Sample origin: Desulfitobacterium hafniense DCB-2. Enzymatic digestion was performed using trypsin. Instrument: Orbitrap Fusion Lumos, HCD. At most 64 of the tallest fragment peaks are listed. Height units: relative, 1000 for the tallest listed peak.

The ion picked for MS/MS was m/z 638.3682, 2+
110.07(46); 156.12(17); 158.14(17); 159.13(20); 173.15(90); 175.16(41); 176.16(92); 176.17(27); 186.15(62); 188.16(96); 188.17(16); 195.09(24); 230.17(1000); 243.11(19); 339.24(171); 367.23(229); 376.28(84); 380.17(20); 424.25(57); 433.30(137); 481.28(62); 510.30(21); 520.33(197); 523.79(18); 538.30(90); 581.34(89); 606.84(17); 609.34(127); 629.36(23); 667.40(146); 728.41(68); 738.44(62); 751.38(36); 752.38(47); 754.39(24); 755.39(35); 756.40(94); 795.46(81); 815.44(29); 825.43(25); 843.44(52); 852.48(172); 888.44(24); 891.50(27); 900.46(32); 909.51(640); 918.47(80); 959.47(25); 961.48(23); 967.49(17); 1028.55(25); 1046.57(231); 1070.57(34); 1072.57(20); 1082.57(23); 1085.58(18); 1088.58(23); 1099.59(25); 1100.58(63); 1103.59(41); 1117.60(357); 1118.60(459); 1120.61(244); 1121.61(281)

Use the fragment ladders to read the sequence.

The precursor sits at m/z 638.3682 with charge 2+, so the neutral mass is 1274.722 Da.

y ladder as read from the C-terminus, with water plus a proton (19.018) as the base:
y1 376.28: +357.26 = K(+229.16)
y2 433.30: +57.02 = G
y3 520.33: +87.03 = S
y4 667.40: +147.07 = F
y5 738.44: +71.04 = A
y6 795.46: +57.02 = G
y7 852.48: +57.02 = G
y8 909.51: +57.03 = G
Last y -> MH+ (whole peptide): 366.22 = H with the terminal +229.16

b series from the N-terminal end, starting value H+ (1.007):
b1 367.23: +366.22 = H with the terminal +229.16
b2 424.25: +57.02 = G
b3 481.28: +57.03 = G
b4 538.30: +57.02 = G
b5 609.34: +71.04 = A
b6 756.40: +147.06 = F
b7 843.44: +87.04 = S
b8 900.46: +57.02 = G
Taking water and the last b ion from MH+ leaves 357.26 = K(+229.16)

[+229.1629]-HGGGAFSGK[+229.1629] is the matched peptide, and its calculated mass is 1274.714 Da.

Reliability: 0.99
Assigned peaks: 230.17 (tag ion); 909.51 (y8); 367.23 (b1); 520.33 (y3); 852.48 (y7); 339.24 (a1); 667.40 (y4); 433.30 (y2); 609.34 (b5); 756.40 (b6); 538.30 (b4); 581.34 (a5); 376.28 (y1); 795.46 (y6); 728.41 (a6); 481.28 (b3); 738.44 (y5); 424.25 (b2); 843.44 (b7); 110.07 (imm H); 900.46 (b8); 815.44 (a7); 891.50 (y8-18); 825.43 (b7-18); 629.36 (precursor-18^2+); 510.30 (a4); 243.11 (GGGA internal)